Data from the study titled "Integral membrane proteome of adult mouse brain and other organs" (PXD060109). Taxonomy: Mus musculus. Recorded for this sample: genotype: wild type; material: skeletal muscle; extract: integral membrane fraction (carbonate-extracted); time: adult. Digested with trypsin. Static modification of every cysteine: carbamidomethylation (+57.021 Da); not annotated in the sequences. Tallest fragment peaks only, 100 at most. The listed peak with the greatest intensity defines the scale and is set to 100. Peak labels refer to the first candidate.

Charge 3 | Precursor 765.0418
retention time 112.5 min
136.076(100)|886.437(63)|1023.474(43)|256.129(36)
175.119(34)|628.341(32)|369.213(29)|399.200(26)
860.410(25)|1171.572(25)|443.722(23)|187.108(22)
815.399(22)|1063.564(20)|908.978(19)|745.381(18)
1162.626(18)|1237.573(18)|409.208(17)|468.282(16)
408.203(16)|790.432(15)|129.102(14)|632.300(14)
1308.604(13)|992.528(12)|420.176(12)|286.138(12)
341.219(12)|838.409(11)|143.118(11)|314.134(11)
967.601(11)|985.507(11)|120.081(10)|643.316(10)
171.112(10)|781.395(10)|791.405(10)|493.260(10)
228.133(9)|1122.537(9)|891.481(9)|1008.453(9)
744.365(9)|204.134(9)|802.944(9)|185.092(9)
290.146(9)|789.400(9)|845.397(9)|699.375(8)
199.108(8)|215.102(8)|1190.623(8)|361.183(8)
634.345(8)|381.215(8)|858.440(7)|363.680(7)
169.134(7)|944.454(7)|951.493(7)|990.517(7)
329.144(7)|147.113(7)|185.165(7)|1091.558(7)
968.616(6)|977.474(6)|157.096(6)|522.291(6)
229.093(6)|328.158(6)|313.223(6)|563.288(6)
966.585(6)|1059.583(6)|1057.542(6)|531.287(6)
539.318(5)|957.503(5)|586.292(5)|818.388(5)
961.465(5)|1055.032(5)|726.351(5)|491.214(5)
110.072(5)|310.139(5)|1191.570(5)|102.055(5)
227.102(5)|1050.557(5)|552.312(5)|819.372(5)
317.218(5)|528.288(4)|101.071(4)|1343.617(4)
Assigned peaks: y1 (175.119); y2 (290.146); y5 (632.300); y6 (745.381); y7 (860.410); y8 (1023.474); y9 (1122.537); y10 (1237.573); y11 (1308.604); y18^2+ (961.465); b6 (528.288); b7 (643.316); b8 (744.365); b9 (815.399); b9^2+ (408.203); b10 (886.437); b10^2+ (443.722); b11 (985.507); b11^2+ (493.260); b13 (1171.572); b13^2+ (586.292); b8-H2O (726.351); b8-H2O^2+ (363.680); b9-H2O^2+ (399.200); a10 (858.440); internal GV-CO (129.102); internal AV-CO (143.118); internal GV (157.096); internal AV (171.112); internal VD-CO (187.108); internal VD (215.102); internal NI (228.133); internal VAD (286.138); internal GGVD (329.144); imm Y (136.076)
Top candidate: RGTGGVDTAAVADVYDIS(+27.99)NIDR (confidence 0.85)
Modifications: formylation on S18 | Calculated mass: 2292.0982 Da | Precursor mass error: +2.3 ppm | Cleavages seen: 15 of 21 | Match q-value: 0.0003 | Observed mass: 2292.104 Da